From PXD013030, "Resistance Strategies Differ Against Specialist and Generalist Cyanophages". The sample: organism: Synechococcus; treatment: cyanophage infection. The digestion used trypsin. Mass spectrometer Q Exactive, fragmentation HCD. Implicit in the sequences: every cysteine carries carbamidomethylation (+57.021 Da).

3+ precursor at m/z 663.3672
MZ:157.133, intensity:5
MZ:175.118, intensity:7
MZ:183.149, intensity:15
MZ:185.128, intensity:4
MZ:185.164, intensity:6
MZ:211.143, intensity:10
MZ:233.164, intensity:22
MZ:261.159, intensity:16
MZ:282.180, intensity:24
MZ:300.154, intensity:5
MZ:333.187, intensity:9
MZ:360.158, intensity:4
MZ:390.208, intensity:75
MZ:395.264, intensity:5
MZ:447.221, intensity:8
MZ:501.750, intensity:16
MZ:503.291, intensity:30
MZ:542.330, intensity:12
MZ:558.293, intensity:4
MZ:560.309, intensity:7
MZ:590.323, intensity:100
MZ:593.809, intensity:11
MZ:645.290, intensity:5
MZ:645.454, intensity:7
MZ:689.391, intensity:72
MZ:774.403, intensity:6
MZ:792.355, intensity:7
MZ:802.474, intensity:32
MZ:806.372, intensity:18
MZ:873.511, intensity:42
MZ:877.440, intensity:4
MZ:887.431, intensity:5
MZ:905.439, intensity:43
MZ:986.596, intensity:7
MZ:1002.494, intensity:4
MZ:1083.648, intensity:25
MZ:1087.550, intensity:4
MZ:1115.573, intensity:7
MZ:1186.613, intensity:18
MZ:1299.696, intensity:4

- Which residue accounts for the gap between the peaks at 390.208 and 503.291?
  That is a gap of 113.083, so it matches leucine or isoleucine (L/I) (residue mass 113.084).

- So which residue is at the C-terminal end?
  Arginine (R)

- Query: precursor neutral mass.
  Take the m/z, subtract 1.00728, multiply what remains by 3, and you get 1987.080 Da.

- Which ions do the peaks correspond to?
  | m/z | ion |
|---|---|
| 157.133 | int(LA-CO) |
| 175.118 | y1 |
| 183.149 | int(PI-CO) |
| 185.128 | int(LA) |
| 211.143 | int(PI) |
| 233.164 | a2 |
| 261.159 | b2 |
| 282.180 | int(PIA) |
| 300.154 | int(LAD) |
| 333.187 | y3 |
| 360.158 | int(DLM) |
| 390.208 | y4 |
| 395.264 | int(PIAI) |
| 447.221 | b4 |
| 503.291 | y5 |
| 542.330 | y11++ |
| 560.309 | b5 |
| 590.323 | y6 |
| 689.391 | y7 |
| 802.474 | y8 |
| 806.372 | b7 |
| 873.511 | y9 |
| 877.440 | a8 |
| 887.431 | b8-H2O |
| 905.439 | b8 |
| 986.596 | y10 |
| 1002.494 | b9 |
| 1083.648 | y11 |
| 1115.573 | b10 |
| 1186.613 | b11 |
| 1299.696 | b12 |

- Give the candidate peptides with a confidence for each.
  #1 FLADLMDVPIAIVSLGASR: 99%

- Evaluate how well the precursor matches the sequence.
  Compared with the calculated m/z (663.3677), the error amounts to -0.7 ppm.